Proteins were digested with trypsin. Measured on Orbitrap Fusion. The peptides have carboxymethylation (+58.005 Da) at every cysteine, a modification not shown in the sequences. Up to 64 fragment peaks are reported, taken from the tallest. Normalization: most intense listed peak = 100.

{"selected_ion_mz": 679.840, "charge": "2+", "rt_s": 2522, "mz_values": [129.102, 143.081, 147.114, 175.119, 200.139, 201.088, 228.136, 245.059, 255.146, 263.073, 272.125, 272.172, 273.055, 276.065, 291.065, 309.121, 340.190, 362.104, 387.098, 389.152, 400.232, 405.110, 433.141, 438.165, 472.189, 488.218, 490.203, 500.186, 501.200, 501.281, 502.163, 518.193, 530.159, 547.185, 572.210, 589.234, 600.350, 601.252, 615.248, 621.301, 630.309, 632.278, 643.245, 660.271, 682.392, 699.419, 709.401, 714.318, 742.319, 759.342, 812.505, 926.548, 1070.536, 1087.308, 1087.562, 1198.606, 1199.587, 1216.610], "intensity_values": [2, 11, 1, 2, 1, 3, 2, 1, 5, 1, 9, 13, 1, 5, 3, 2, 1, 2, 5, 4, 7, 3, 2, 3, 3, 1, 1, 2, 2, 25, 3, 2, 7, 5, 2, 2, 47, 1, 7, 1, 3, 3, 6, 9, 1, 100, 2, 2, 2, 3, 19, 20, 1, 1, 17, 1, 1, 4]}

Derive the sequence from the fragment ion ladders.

The precursor ion (m/z 679.840, charge 2+) has a neutral mass of 1357.665 Da.

y series, reading in from the C-terminus, initial value water plus a proton (19.018):
y1 175.119: +156.101 = R
y2 272.172: +97.053 = P
y3 400.232: +128.060 = Q
y4 501.281: +101.049 = T
y5 600.350: +99.069 = V
y6 699.419: +99.069 = V
y7 812.505: +113.086 = L/I
y8 926.548: +114.043 = N
y9 1087.562: +161.014 = C(+58.01)
y10 1216.610: +129.048 = E
Step from the final y ion to the whole peptide (MH+): 142.06 = a mass that would fit A + A

Take a proton (1.007) as the start and read the b series from the N-terminus:
b2 143.081: +142.074 = a mass that would fit A + A
b3 272.125: +129.044 = E
b4 433.141: +161.016 = C(+58.01)
b5 547.185: +114.044 = N
b6 660.271: +113.086 = L/I
b7 759.342: +99.071 = V

Reading, N- to C-terminus: (142.074 Da)ECNLVVTQPR (unresolved stretches are given as masses). L is written for L/I.

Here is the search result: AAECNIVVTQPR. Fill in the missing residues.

AA weighs 142.074, for the gap of 142.074.
Calculated mass 1357.666 Da; observed 1357.665 Da.

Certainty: almost certain
Interpreted peaks:
175.119: y1
272.172: y2
400.232: y3
501.281: y4
600.350: y5
699.419: y6
812.505: y7
926.548: y8
1087.562: y9
1216.610: y10
143.081: b2
272.125: b3
433.141: b4
547.185: b5
660.271: b6
759.342: b7
255.146: y2-NH3
682.392: y6-NH3
1070.536: y9-NH3
1198.606: y10-H2O
1199.587: y10-NH3
530.159: b5-NH3
643.245: b6-NH3
742.319: b7-NH3
632.278: a6
200.139: internal-NI-CO
201.088: internal-AE
228.136: internal-NI
263.073: internal-EC-CO
273.055: internal-EC-H2O
276.065: internal-CN
291.065: internal-EC
362.104: internal-AEC
387.098: internal-ECN-H2O
389.152: internal-CNI
405.110: internal-ECN
488.218: internal-CNIV
518.193: internal-ECNI